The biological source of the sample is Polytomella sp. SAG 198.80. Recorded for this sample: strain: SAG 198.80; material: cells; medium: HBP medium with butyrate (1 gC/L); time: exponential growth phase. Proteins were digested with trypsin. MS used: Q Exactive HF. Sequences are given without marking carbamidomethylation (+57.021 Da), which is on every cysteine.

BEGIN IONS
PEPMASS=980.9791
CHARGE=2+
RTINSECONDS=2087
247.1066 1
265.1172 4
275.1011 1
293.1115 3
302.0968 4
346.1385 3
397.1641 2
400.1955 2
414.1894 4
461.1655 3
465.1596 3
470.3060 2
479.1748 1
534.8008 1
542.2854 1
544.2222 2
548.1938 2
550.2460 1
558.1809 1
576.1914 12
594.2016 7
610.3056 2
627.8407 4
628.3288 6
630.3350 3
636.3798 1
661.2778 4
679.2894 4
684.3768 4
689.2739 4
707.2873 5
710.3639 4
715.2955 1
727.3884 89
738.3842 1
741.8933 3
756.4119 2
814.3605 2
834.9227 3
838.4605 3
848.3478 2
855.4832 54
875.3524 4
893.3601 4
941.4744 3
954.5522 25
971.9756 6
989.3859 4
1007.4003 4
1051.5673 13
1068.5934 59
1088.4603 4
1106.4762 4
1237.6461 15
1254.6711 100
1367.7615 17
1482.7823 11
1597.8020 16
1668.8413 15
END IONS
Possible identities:
  EYADDIWNVKPCRPVV (near certain)
Modifications: only the fixed ones
Elemental formula: C88H133N23O26S
Precursor error: -3.9 ppm
Matched intensity: 94%
Cleavages seen: 11 of 15
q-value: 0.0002
Fragment matches:
265.1172: a2
275.1011: b2-H2O
293.1115: b2
302.0968: int(ADD)
346.1385: b3-H2O
400.1955: int(WNV)
414.1894: int(PCR)
461.1655: b4-H2O
465.1596: int(YADD)
470.3060: y4
479.1748: b4
534.8008: y9²⁺
542.2854: int(KPCR)
576.1914: b5-H2O
594.2016: b5
610.3056: int(PCRPV)
627.8407: y10²⁺
630.3350: y5
679.2894: a6
684.3768: y11²⁺
689.2739: b6-H2O
707.2873: b6
710.3639: y6-NH3
727.3884: y6
741.8933: y12²⁺
834.9227: y14²⁺
838.4605: y7-NH3
855.4832: y7
875.3524: b7-H2O
893.3601: b7
954.5522: y8
971.9756: parent-H2O²⁺
989.3859: b8-H2O
1007.4003: b8
1051.5673: y9-NH3
1068.5934: y9
1088.4603: b9-H2O
1106.4762: b9
1237.6461: y10-NH3
1254.6711: y10
1367.7615: y11
1482.7823: y12
1597.8020: y13
1668.8413: y14